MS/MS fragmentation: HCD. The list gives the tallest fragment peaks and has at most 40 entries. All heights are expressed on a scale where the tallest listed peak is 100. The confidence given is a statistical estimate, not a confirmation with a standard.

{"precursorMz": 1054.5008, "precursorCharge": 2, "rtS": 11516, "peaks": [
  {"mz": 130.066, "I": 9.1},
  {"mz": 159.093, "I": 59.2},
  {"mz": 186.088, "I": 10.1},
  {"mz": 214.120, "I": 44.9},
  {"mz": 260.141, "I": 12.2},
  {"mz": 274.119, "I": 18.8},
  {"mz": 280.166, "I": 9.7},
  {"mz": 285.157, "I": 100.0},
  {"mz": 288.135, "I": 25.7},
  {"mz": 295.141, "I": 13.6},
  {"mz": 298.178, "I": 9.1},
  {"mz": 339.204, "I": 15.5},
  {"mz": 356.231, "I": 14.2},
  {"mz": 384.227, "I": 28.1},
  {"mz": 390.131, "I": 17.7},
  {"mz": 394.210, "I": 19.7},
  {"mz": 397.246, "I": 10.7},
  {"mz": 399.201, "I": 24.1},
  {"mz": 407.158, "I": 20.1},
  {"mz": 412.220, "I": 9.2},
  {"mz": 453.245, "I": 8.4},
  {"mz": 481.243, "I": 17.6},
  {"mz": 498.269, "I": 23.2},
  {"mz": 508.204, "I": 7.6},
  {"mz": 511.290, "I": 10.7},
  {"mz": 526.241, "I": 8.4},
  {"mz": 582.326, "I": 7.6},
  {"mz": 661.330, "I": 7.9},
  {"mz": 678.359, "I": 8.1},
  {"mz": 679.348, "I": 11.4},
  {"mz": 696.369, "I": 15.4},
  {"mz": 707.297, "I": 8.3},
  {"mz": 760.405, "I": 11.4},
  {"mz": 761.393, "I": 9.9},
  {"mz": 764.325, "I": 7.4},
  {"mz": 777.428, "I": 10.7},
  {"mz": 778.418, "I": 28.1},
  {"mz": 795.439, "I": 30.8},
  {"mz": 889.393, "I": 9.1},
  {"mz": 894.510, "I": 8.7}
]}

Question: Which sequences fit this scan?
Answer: VNAVNPTVVMTSMGQATWSD (firm)

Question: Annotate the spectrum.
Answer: 407.158 y3, 508.204 y4, 707.297 y6, 764.325 y7, 214.120 b2, 285.157 b3, 384.227 b4, 498.269 b5, 696.369 b7, 795.439 b8, 894.510 b9, 481.243 b5-NH3, 678.359 b7-H2O, 679.348 b7-NH3, 777.428 b8-H2O, 778.418 b8-NH3, 356.231 a4, 186.088 int(NA), 260.141 int(TW-CO), 274.119 int(WS), 280.166 int(PTV-H2O), 288.135 int(TW), 298.178 int(PTV), 397.246 int(PTVV), 399.201 int(NAVN), 412.220 int(VNPT), 159.093 imm. W

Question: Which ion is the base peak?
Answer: The annotation at m/z 285.157 is b3, which stands for the first 3 residues (VNA), charge 1+.

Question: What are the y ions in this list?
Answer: y3, y4, y6 and y7.

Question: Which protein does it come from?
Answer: L-xylulose reductase (DCXR, Q7Z4W1), residues 174 to 193.

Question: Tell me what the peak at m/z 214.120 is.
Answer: The ion b2 gives the peak at m/z 214.120; it corresponds to the first 2 residues (VN), charge 1+.